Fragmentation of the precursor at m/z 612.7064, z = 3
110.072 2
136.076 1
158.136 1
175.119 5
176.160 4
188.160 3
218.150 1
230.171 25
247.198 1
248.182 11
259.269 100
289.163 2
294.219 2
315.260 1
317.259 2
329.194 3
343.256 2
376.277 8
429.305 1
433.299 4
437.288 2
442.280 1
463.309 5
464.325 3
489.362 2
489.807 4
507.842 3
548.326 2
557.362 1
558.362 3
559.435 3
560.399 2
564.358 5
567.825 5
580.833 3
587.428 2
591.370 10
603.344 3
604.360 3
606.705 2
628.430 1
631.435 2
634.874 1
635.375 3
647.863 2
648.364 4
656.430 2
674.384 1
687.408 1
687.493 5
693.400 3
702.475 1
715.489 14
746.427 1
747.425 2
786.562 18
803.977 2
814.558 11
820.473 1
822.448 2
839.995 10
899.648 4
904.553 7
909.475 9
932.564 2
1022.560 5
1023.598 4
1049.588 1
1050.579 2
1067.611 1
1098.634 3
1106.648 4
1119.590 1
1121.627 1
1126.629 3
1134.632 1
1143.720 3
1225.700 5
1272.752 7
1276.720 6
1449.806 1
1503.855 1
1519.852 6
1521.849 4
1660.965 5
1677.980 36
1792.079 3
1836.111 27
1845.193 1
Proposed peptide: [TMT6plex]-K[TMT6plex]QVISEETSK[TMT6plex] - very high, 99%
PTMs: a TMT 6/10/11-plex tag on the N-terminus, a TMT 6/10/11-plex tag on K1 and a TMT 6/10/11-plex tag on K10
Backbone bonds with an ion: 9 of 9
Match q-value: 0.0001
Protein: Stage V sporulation protein D (spoVD, Q03524)
Position in protein: 459-468
Taxon: Bacillus subtilis
Precursor neutral mass: 1835.097 Da
Residues whose order the peaks leave open: none
Matched peaks: 376.277 = y1 | 463.309 = y2 | 564.358 = y3 | 693.400 = y4 | 822.448 = y5 | 909.475 = y6 | 1022.560 = y7 | 1121.627 = y8 | 587.428 = b1 | 294.219 = b1(2+) | 715.489 = b2 | 814.558 = b3 | 464.325 = b4(2+) | 507.842 = b5(2+) | 1143.720 = b6 | 1272.752 = b7 | 687.408 = b8(2+) | 559.435 = a1 | 687.493 = a2 | 786.562 = a3 | 606.705 = p-18(3+) | 1836.111 = p | 230.171 = whole tag

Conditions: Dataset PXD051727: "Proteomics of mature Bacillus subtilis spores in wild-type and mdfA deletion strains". The sample was obtained from Bacillus subtilis PY79. Conditions of this sample: strain: PY79; material: mature spores; extract: high pH reversed-phase peptide fraction; fraction: 4. Cleavage enzyme: trypsin. The instrument in this experiment was Orbitrap Fusion.